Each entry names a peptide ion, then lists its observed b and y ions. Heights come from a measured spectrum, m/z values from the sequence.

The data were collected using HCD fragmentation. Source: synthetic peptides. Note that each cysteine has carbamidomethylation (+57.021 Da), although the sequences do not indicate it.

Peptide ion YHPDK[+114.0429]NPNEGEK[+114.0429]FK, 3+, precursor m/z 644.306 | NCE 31
301.130(100) <b2>|815.895(80) <y12^2+>|722.383(29) <y5>|
1062.521(26) <y8>|531.764(22) <y8^2+>|851.426(17) <y6>|
605.268(14) <b9^2+>|869.390(13) <b6>|294.181(8) <y2>|
536.319(8) <y3>|965.469(7) <y7>|147.113(6) <y1>|
709.855(5) <y10^2+>|1176.564(5) <y9>|435.199(3) <b6^2+>|
767.368(3) <y11^2+>|540.747(2) <b8^2+>

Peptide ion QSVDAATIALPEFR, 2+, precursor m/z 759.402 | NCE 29
548.283(100) <y4>|732.404(93) <y6>|946.536(76) <y8>|
1017.573(52) <y9>|845.488(44) <y7>|1203.637(42) <y11>|
661.367(39) <y5>|216.098(25) <b2>|1088.610(24) <y10>|
322.187(23) <y2>|1302.705(16) <y12>|315.166(14) <b3>|
430.193(9) <b4>|175.119(8) <y1>|501.230(7) <b5>|
572.267(5) <b6>|1389.737(5) <y13>|451.230(4) <y3>|
673.315(4) <b7>|857.436(3) <b9>|786.399(2) <b8>|
970.520(1) <b10>

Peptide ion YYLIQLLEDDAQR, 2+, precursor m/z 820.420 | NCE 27
327.134(100) <b2>|440.218(94) <b3>|1087.538(86) <y9>|
846.395(78) <y7>|959.479(64) <y8>|733.311(55) <y6>|
1200.622(40) <y10>|604.269(24) <y5>|1313.706(22) <y11>|
553.302(19) <b4>|794.445(16) <b6>|681.361(15) <b5>|
489.242(12) <y4>|374.215(11) <y3>|175.119(6) <y1>|
544.273(5) <y9^2+>|303.178(4) <y2>|600.815(4) <y10^2+>|
907.529(4) <b7>|657.357(3) <y11^2+>|738.888(2) <y12^2+>|
1036.571(1) <b8>

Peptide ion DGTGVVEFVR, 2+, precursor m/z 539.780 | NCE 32
649.367(100) <y5>|805.457(51) <y7>|550.298(37) <y4>|
748.435(22) <y6>|421.256(15) <y3>|175.119(11) <y1>|
331.125(8) <b4>|173.056(6) <b2>|274.103(6) <b3>|
430.193(5) <b5>|906.504(4) <y8>|274.187(3) <y2>|
325.187(1) <y5^2+>

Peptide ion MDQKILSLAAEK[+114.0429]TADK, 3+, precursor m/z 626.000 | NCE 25
876.442(100) <y7>|805.405(60) <y6>|947.479(58) <y8>|
438.725(50) <y7^2+>|676.362(48) <y5>|474.243(40) <y8^2+>|
816.428(36) <b7>|872.976(34) <y15^2+>|434.225(32) <y4>|
500.778(28) <b9^2+>|929.512(27) <b8>|147.113(24) <y1>|
1000.550(21) <b9>|616.312(20) <b5>|865.443(19) <b15^2+>|
465.260(17) <b8^2+>|729.396(17) <b6>|262.140(15) <y2>|
751.433(13) <y13^2+>|815.462(13) <y14^2+>|247.075(12) <b2>|
408.718(12) <b7^2+>|536.297(12) <b10^2+>|574.301(12) <y10^2+>|
333.177(11) <y3>|530.785(11) <y9^2+>|721.887(9) <b12^2+>|
1071.587(8) <b10>|1147.595(8) <y10>|403.206(7) <y6^2+>|
807.930(7) <b14^2+>|375.133(6) <b3>|503.228(5) <b4>|
600.818(5) <b11^2+>|630.843(5) <y11^2+>|772.411(5) <b13^2+>|
1060.563(5) <y9>|338.685(3) <y5^2+>

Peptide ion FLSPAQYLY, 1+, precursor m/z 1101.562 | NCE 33
754.377(100) <y6>|807.404(66) <b7>|348.192(56) <b3>|
644.340(50) <b6>|261.160(47) <b2>|516.282(31) <b5>|
295.165(25) <y2>|445.245(22) <b4>|841.409(22) <y7>|
586.287(19) <y4>|920.488(16) <b8>|458.229(12) <y3>|
182.081(9) <y1>

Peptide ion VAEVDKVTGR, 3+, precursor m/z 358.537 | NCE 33
675.378(100) <y6>|432.257(93) <y4>|333.188(79) <y3>|
560.352(70) <y5>|175.119(51) <y1>|774.447(35) <y7>|
387.727(19) <y7^2+>|171.113(18) <b2>|338.193(17) <y6^2+>|
487.767(15) <y9^2+>|232.140(12) <y2>|280.679(12) <y5^2+>|
452.248(9) <y8^2+>|300.155(6) <b3>|903.489(4) <y8>

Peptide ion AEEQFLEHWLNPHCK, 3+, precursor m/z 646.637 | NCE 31
869.412(100) <y13^2+>|201.087(84) <b2>|740.861(77) <y11^2+>|
541.255(67) <y4>|307.143(44) <y2>|954.461(39) <y7>|
546.264(37) <y8^2+>|667.327(34) <y10^2+>|768.382(32) <y6>|
444.202(31) <y3>|804.891(29) <y12^2+>|655.298(28) <y5>|
1091.520(23) <y8>|610.785(17) <y9^2+>|933.933(15) <y14^2+>|
330.130(11) <b3>|1220.563(10) <y9>|271.131(7) <y4^2+>|
147.113(6) <y1>|1333.647(5) <y10>|458.188(2) <b4>|
605.257(2) <b5>

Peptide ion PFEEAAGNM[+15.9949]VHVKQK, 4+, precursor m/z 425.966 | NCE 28
528.785(100) <y9^2+>|503.214(45) <b4>|564.303(43) <y10^2+>|
574.251(38) <b5>|374.171(22) <b3>|500.274(16) <y8^2+>|
245.128(12) <b2>|376.538(8) <y10^3+>|443.252(8) <y7^2+>|
639.394(8) <y5>|403.266(7) <y3>|147.113(6) <y1>|
502.335(5) <y4>|275.171(4) <y2>|352.859(3) <y9^3+>|
369.735(3) <y6^2+>|599.822(3) <y11^2+>|738.462(3) <y6>|
320.200(2) <y5^2+>|333.852(2) <y8^3+>|486.245(1) <y13^3+>

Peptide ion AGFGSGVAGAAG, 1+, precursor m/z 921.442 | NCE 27
775.373(100) <b10>|576.278(93) <b7>|647.315(85) <b8>|
846.410(65) <b11>|704.336(41) <b9>|477.209(22) <b6>|
346.172(19) <y5>|646.315(19) <y9>|502.262(17) <y7>|
445.241(14) <y6>|333.156(10) <b4>|589.294(10) <y8>|
793.384(10) <y10>|420.188(7) <b5>|275.135(6) <y4>|
147.076(3) <y2>|218.114(3) <y3>|276.134(3) <b3>|
850.405(3) <y11>